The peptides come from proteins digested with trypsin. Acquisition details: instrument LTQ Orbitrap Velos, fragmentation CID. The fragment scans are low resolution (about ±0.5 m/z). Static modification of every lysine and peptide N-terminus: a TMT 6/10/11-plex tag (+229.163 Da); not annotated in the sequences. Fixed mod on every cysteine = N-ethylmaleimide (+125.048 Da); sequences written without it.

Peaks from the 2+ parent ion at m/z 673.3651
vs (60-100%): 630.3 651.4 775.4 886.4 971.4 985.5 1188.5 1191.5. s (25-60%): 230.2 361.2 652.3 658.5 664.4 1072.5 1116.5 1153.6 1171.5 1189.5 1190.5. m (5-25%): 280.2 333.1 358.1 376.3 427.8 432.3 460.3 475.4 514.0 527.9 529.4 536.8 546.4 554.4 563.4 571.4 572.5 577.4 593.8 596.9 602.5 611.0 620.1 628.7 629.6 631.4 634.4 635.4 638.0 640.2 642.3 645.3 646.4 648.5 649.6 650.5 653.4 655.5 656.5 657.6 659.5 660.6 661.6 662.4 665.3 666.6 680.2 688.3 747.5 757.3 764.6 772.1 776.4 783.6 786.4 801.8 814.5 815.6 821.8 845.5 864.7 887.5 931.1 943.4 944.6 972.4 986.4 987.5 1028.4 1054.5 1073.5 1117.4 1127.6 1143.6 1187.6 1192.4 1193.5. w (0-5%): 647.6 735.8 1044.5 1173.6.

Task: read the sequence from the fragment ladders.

Precursor m/z 673.3651, charge 2+, neutral mass 1344.716 Da.

For the y series, read from the C-terminus and start from water plus a proton (19.018):
y ion 571.4: +552.4 = a gap, not read here
y ion 658.5: +87.1 = S
y ion 886.4: +227.9 = C(+125.05)
y ion 985.5: +99.1 = V
End of the y ladder to MH+: 360.2 = M with the terminal +229.16

From a start of one proton (1.007), the b ions read from the N-terminal end:
b1 361.2: +360.2 = M with the terminal +229.16
b2 460.3: +99.1 = V
b3 688.3: +228.0 = C(+125.05)
b4 775.4: +87.1 = S
b6 971.4: +196.0 = a gap, perhaps P + V
b7 1072.5: +101.1 = T
b8 1171.5: +99.0 = V
Delta (MH+ - H2O - last b): 156.2 = R

Putting the steps together: MVCS[196.0 Da]TVR. This is not a full sequence.

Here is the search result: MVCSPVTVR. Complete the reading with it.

Gap 196.0 -> PV (196.121)
The whole peptide comes to 1344.710 Da, against 1344.716 measured.

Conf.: 99%
Identified fragments: y8 (985.5); y7 (886.4); b6 (971.4); b4 (775.4); b1 (361.2); y6 (658.5); b7 (1072.5); parent-H2O++ (664.4); b8 (1171.5); b8-H2O (1153.6); b2 (460.3); a1 (333.1); y5 (571.4); b3 (688.3); y8 13C (986.4); b7-H2O (1054.5); y6 13C (659.5); b4-H2O (757.3); y3-NH3 (358.1); a2 (432.3); b6 13C (972.4); b4 13C (776.4); y7 13C (887.5); b7 13C (1073.5); a8 (1143.6); y5 13C (572.5); a7 (1044.5)